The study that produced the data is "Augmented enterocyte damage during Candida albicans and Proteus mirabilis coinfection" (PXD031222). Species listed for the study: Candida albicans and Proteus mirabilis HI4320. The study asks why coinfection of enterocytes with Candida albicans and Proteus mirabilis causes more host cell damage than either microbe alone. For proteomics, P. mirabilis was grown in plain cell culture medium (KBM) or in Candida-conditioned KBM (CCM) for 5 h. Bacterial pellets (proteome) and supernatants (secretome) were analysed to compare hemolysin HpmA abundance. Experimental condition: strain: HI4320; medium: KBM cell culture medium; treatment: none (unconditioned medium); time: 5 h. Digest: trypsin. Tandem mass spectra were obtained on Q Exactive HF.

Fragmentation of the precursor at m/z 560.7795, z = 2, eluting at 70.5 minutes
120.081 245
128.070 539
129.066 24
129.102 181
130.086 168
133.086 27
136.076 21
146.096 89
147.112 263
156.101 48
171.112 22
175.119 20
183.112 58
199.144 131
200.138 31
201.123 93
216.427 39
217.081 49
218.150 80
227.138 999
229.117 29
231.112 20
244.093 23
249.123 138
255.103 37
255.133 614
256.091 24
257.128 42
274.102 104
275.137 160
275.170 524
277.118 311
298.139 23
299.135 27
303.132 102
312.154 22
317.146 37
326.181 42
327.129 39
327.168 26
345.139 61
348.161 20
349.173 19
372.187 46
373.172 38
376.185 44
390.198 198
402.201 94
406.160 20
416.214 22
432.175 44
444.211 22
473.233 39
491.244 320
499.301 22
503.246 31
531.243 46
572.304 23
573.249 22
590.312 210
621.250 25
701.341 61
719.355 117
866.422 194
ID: [Delta:H(2)C(2)]-VEFEVTDGAK 0.90
Modified residues: an acetaldehyde adduct on the N-terminus | Monoisotopic mass: 1119.5448 Da | Precursor mass error: -0.3 ppm | Observed mass: 1119.544 Da | Order taken from the database: V1-E2
What each peak is:
120.081 245 imm F
128.070 539 none
129.066 24 int GA
129.102 181 y1-H2O
130.086 168 y1-NH3
133.086 27 none
136.076 21 none
146.096 89 none
147.112 263 y1
156.101 48 none
171.112 22 none
175.119 20 none
183.112 58 none
199.144 131 none
200.138 31 y2-H2O
201.123 93 y2-NH3
216.427 39 none
217.081 49 int TD
218.150 80 y2
227.138 999 a2
229.117 29 int EV
231.112 20 none
244.093 23 int DGA
249.123 138 int EF-CO
255.103 37 none
255.133 614 b2
256.091 24 int TDG-H2O
257.128 42 none
274.102 104 int TDG
275.137 160 none
275.170 524 y3
277.118 311 int EF
298.139 23 none
299.135 27 none
303.132 102 none
312.154 22 none
317.146 37 none
326.181 42 none
327.129 39 none
327.168 26 none
345.139 61 int TDGA
348.161 20 none
349.173 19 none
372.187 46 y4-H2O
373.172 38 y4-NH3
376.185 44 int FEV
390.198 198 y4
402.201 94 b3
406.160 20 int EFE
416.214 22 none
432.175 44 none
444.211 22 none
473.233 39 y5-H2O
491.244 320 y5
499.301 22 none
503.246 31 a4
531.243 46 b4
572.304 23 y6-H2O
573.249 22 none
590.312 210 y6
621.250 25 none
701.341 61 y7-H2O
719.355 117 y7
866.422 194 y8